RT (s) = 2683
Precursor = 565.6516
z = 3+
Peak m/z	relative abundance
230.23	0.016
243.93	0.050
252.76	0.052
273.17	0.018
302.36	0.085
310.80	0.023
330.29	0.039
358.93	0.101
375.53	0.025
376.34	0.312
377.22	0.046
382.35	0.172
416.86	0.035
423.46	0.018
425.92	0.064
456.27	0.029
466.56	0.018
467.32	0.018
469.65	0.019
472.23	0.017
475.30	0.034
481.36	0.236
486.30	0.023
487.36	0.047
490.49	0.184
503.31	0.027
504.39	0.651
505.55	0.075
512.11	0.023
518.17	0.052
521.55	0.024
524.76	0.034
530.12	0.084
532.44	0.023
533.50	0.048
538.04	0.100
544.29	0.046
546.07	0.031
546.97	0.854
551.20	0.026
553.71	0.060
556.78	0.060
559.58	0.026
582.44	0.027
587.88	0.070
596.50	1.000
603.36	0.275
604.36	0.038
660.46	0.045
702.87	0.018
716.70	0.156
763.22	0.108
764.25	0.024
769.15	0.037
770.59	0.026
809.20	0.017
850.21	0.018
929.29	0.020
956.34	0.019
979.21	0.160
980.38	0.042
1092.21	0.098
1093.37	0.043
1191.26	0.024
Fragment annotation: y1 = 376.34, y2 = 504.39, y2++ = 252.76, y3 = 603.36, y3++ = 302.36, y4 = 716.70, y4++ = 358.93, b4 = 763.22, b4++ = 382.35, b5++ = 425.92, b6 = 979.21, b6++ = 490.49, b7 = 1092.21, b7++ = 546.97, b8++ = 596.50, b9++ = 660.46, y2-H2O = 486.30, y2-NH3 = 487.36, b6-H2O++ = 481.36, y1 iso1 = 377.22, y2 iso1 = 505.55, y3 iso1 = 604.36, b4 iso1 = 764.25, b6 iso1 = 980.38, b7 iso1 = 1093.37
Assignment: (+42.01)-TM(+15.99)DK(+229.16)SELVQK(+229.16) [0.99]
Modifications: acetylation on the N-terminus, oxidation on M2, a TMT 6/10/11-plex tag on K4 and a TMT 6/10/11-plex tag on K10
Formula: C67[13C]8H129N15[15N]2O24S
Share of listed intensity explained: 79%
Bonds covered: 6 of 9
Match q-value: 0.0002
Precursor neutral mass: 1693.933 Da
Residues whose order the peaks leave open: T1-K4

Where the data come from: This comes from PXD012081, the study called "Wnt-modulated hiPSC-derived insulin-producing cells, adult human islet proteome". The sample comes from Homo sapiens. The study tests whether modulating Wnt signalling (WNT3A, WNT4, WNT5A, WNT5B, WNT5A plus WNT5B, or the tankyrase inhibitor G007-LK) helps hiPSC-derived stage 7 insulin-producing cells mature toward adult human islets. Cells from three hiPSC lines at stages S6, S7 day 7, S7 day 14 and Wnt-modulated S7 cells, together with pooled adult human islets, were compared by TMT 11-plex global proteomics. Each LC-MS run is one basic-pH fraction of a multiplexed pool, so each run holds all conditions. Sample details: run type: fraction series; material: hiPSC-derived pancreatic endocrine cells and adult pancreatic islets (mixed in TMT pool); extract: basic pH reversed-phase peptide fraction. Proteins were proteolysed with trypsin. Acquisition details: instrument Orbitrap Fusion, fragmentation CID. Expect fragment mass errors of up to 0.5 m/z.